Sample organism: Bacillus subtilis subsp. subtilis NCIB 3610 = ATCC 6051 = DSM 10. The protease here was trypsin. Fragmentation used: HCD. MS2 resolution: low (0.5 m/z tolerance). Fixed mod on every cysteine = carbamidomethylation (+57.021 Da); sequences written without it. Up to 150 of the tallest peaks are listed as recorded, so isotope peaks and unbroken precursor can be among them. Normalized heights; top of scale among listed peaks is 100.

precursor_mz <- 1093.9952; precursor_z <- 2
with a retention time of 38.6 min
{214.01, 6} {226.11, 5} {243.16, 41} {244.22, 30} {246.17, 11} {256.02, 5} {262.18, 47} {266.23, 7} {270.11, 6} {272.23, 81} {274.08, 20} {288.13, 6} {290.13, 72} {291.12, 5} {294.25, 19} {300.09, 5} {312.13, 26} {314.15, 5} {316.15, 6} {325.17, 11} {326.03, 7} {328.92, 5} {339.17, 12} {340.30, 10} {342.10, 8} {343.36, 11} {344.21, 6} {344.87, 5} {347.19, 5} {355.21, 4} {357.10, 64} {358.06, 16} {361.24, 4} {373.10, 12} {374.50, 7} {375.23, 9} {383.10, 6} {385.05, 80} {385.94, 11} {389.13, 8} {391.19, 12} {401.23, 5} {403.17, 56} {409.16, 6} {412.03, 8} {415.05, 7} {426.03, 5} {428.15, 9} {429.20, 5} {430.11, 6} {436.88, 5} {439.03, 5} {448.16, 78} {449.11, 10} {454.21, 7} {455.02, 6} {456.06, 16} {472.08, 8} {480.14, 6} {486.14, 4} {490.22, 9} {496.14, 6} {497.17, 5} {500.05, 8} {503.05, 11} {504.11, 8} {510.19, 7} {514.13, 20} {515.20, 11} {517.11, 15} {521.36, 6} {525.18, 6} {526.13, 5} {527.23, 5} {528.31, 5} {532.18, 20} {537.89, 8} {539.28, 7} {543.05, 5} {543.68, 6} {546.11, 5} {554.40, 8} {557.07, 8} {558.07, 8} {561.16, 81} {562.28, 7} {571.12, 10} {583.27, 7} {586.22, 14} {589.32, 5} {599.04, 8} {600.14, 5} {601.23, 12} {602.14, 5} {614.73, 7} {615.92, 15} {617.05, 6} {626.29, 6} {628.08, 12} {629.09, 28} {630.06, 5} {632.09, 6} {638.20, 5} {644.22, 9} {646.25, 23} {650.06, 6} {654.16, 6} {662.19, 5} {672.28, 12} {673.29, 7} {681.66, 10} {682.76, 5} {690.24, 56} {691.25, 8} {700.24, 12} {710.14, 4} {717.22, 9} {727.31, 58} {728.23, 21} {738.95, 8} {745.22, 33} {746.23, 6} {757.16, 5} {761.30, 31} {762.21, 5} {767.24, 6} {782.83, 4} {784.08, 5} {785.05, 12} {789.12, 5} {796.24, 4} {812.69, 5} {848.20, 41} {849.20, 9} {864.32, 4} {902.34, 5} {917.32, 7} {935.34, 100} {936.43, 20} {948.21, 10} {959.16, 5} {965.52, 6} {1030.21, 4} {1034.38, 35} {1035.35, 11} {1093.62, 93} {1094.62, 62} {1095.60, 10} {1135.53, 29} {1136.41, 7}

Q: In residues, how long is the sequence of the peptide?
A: It has 20 residues.

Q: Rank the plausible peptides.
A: {"ECLENVGYSTVSSAELGEDK": "99%"}

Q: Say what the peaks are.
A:
262.18 → y2
290.13 → b2
373.10 → y3-H2O
375.23 → a3
385.05 → b3-H2O
385.94 → b3-H2O iso1
391.19 → y3
403.17 → b3
430.11 → y4-H2O
448.16 → y4
449.11 → y4 iso1
514.13 → b4-H2O
532.18 → b4
561.16 → y5
562.28 → y5 iso1
628.08 → b5-H2O
629.09 → b5-NH3
630.06 → b5-NH3 iso1
646.25 → b5
672.28 → y6-H2O
690.24 → y6
691.25 → y6 iso1
717.22 → a6
727.31 → b6-H2O
745.22 → b6
746.23 → b6 iso1
761.30 → y7
762.21 → y7 iso1
848.20 → y8
849.20 → y8 iso1
917.32 → y9-H2O
935.34 → y9
936.43 → y9 iso1
948.21 → b8-NH3
1034.38 → y10
1135.53 → y11

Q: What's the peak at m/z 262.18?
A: The peak at m/z 262.18 is y2: the last 2 residues (DK), charge 1+.

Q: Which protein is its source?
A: Actin-like segregation protein (alfA, S5DTP8), residues 233 to 252.

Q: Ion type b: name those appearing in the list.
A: b2, b3, b4, b5 and b6.

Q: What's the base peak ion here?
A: Ion: y9. m/z: 935.34. Corresponds to the last 9 residues (SSAELGEDK), charge 1+.